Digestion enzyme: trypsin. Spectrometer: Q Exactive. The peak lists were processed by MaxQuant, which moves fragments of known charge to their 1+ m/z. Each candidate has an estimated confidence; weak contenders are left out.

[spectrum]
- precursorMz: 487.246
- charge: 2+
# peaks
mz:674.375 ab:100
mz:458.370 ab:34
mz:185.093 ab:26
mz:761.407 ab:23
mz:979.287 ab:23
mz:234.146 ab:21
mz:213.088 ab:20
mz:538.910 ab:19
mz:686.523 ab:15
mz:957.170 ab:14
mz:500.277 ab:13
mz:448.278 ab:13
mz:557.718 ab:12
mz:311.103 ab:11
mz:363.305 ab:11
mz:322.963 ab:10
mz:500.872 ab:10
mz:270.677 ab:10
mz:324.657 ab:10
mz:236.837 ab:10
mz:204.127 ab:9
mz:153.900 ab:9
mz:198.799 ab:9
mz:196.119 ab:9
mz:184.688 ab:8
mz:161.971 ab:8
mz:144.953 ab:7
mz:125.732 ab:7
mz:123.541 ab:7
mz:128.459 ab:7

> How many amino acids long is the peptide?
Length: 9 residues.

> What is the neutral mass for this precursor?
Applying (m/z − 1.00728) × 2 yields 972.477 Da.

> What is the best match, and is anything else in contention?
DPSPETISK
Assignment confidence: confident
Next best: none close

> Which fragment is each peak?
{"y2": 234.146, "y4": 448.278, "y6": 674.375, "y7": 761.407, "b2": 213.088, "a2": 185.093}

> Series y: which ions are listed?
y2, y4, y6 and y7.